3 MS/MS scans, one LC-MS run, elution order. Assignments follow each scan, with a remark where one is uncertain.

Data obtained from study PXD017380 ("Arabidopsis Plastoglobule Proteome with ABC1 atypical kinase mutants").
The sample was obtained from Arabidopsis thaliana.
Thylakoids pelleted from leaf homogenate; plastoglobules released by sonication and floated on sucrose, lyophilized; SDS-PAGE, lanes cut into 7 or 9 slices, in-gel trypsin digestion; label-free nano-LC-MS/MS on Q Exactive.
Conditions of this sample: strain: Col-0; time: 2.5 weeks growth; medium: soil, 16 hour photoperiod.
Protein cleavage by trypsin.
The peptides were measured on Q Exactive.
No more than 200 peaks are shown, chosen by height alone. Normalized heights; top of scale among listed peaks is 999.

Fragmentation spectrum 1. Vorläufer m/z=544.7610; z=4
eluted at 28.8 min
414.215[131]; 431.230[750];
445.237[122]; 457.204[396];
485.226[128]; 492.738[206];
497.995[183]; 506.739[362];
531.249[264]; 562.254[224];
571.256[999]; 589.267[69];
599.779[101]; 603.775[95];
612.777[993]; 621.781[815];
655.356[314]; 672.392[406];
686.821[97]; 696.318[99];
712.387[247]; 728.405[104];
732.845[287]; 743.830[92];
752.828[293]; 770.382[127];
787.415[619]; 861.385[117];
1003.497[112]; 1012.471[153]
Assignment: HSGRPGGM(+31.99)TVETFDQLQQR - 35%; or something unlisted - 65%
Peak labels: {"414.215": "y3-NH3", "431.230": "y3", "457.204": "b9++", "506.739": "b10++", "562.254": "b11-H2O++", "571.256": "b11++", "612.777": "b12-H2O++", "621.781": "b12++", "655.356": "y5-NH3", "672.392": "y5", "743.830": "b14-H2O++", "752.828": "b14++", "770.382": "y6-NH3", "787.415": "y6", "861.385": "y15-NH3++", "1012.471": "b10"}

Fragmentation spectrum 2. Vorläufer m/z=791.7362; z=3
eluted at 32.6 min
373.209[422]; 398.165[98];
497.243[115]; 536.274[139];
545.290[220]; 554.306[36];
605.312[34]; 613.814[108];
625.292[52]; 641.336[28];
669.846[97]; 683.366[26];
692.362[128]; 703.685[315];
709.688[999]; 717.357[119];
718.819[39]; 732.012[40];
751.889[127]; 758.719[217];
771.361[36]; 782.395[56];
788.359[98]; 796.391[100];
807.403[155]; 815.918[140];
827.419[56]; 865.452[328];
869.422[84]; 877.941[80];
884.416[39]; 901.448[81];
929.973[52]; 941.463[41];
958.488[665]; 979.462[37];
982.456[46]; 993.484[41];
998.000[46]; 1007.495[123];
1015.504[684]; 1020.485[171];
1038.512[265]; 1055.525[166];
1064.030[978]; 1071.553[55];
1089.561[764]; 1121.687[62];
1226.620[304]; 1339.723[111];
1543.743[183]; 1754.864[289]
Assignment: VFPNGEVQYLHPK(+57.02)DGVYPEK - 70%; or something unlisted - 30%
Peak labels: {"373.209": "y3", "398.165": "PNGE internal", "536.274": "y4", "613.814": "y10++", "625.292": "PNGEVQ internal", "692.362": "y6", "709.688": "y18+++", "717.357": "PK(+57.02)DGVY internal", "751.889": "y12++", "815.918": "y13++", "865.452": "y14++", "929.973": "y15++", "958.488": "y16++", "1015.504": "y17++", "1055.525": "y18-NH3++", "1064.030": "y18++", "1071.553": "y9-H2O", "1089.561": "y9", "1226.620": "y10"}

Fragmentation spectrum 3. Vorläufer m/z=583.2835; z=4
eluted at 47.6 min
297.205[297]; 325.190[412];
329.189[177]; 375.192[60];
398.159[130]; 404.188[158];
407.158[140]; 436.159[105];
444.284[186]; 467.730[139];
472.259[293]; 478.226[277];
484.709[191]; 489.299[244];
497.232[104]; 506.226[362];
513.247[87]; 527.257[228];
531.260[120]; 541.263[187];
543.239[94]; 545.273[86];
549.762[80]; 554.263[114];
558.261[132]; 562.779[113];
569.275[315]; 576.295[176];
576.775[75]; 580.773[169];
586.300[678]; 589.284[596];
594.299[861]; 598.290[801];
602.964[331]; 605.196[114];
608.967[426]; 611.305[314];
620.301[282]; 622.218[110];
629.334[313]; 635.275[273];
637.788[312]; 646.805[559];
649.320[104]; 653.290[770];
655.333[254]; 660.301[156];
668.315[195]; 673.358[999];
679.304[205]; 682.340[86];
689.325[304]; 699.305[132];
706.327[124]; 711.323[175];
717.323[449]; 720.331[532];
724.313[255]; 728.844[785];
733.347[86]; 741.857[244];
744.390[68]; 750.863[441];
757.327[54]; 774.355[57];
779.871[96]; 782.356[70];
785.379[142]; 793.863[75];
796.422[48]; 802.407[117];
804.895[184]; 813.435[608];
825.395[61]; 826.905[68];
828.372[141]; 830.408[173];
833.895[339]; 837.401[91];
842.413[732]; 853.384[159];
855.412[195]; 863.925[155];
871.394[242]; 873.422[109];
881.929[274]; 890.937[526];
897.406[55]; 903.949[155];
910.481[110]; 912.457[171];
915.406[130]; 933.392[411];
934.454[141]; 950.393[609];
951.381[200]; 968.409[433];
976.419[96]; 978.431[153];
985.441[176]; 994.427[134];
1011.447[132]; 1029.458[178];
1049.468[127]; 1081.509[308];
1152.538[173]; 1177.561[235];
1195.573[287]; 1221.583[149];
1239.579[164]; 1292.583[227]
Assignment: unidentified